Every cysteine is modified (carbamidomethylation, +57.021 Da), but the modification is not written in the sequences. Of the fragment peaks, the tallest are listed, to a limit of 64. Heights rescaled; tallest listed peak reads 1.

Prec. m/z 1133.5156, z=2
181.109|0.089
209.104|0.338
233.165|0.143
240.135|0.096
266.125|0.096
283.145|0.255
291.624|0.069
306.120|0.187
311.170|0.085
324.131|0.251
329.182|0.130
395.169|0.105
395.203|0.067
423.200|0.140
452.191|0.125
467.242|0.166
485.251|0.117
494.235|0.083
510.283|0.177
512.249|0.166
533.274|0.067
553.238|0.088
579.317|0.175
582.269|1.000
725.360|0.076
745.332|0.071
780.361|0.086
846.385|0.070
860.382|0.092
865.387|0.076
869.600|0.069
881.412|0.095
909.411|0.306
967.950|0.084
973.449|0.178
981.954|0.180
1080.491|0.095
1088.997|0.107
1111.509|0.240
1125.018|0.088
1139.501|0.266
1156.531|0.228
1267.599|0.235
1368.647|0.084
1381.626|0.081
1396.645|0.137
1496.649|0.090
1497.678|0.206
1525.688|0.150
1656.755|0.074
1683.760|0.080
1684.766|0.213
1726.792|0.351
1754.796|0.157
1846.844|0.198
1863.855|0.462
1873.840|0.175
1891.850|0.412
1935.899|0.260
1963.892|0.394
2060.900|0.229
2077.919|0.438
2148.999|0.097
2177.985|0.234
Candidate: FYRDPTETEKEETGAHADVA - firm
Modified residues: none
Calculated mass: 2265.0186 Da
Precursor error: -0.8 ppm
Matched intensity: 62%
Cleavages seen: 13 of 19
Observed mass: 2265.017 Da
Peptide ends: one end was not made by the enzyme
Stretches of unproven order: F1-R3, P5-E7, T8-E9, T13-G14
Marked peaks:
| m/z | ion |
|---|---|
| 512.249 | y5 |
| 1684.766 | y16 |
| 467.242 | b3 |
| 582.269 | b4 |
| 909.411 | b7 |
| 1139.501 | b9 |
| 1267.599 | b10 |
| 1396.645 | b11 |
| 1525.688 | b12 |
| 1683.760 | b14 |
| 1754.796 | b15 |
| 1891.850 | b16 |
| 981.954 | b17++ |
| 2077.919 | b18 |
| 1088.997 | b19++ |
| 494.235 | y5-H2O |
| 1873.840 | b16-H2O |
| 2060.900 | b18-NH3 |
| 1080.491 | b19-NH3++ |
| 283.145 | a2 |
| 1111.509 | a9 |
| 1368.647 | a11 |
| 1726.792 | a15 |
| 1863.855 | a16 |
| 1125.018 | p-NH3++ |
| 181.109 | int(AH-CO) |
| 209.104 | int(AH) |
| 266.125 | int(GAH) |
| 324.131 | int(HAD) |
| 395.169 | int(AHAD) |
| 423.200 | int(HADV) |

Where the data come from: The analysed material came from Caenorhabditis elegans. Recorded for this sample: strain: syp-4::ha(ie29); gfp::cosa-1(meIs8); genotype: HA-tagged SYP-4, GFP-tagged COSA-1; material: meiotic nuclei from germline; time: young adult (48 hours after L1); medium: peptone-enriched nematode growth medium with E. coli OP50; treatment: bait: anti-HA antibody (SYP-4::HA); extract: anti-HA immunoprecipitation, in-gel digestion. enzyme=chymotrypsin.